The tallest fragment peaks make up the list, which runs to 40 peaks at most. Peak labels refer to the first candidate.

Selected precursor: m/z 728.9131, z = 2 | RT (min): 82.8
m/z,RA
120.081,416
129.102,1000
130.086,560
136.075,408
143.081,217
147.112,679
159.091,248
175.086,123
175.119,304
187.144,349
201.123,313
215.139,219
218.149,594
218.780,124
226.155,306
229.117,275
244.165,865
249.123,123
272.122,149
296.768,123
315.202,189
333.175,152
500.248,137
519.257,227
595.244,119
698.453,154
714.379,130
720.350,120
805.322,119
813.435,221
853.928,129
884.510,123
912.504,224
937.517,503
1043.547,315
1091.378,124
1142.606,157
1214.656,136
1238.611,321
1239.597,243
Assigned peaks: 129.10 is y1-H2O+; 130.09 is y1-NH3+; 147.11 is y1+; 226.16 is y2-H2O+; 244.17 is y2+; 315.20 is y3+; 500.25 is b4+; 714.38 is b6+; 813.44 is b7+; 912.50 is b8+; 1043.55 is b9+; 1142.61 is b10+
Rank 1: IRDDITVVMVAPK - almost certain
Modifications: none
Theoretical neutral mass: 1455.8119 Da
Backbone bonds with an ion: 8 of 12
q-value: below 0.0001
Residues whose order the peaks leave open: I1-D4, I5-T6

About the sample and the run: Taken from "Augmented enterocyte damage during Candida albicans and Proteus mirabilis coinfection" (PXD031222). The study covers Candida albicans and Proteus mirabilis HI4320. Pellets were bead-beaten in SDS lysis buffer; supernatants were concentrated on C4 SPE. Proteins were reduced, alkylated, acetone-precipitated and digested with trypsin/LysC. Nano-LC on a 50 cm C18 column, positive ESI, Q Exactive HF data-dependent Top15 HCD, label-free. The sample: strain: HI4320; medium: KBM cell culture medium; treatment: none (unconditioned medium); time: 5 h. enzyme=trypsin. Instrument = Q Exactive HF.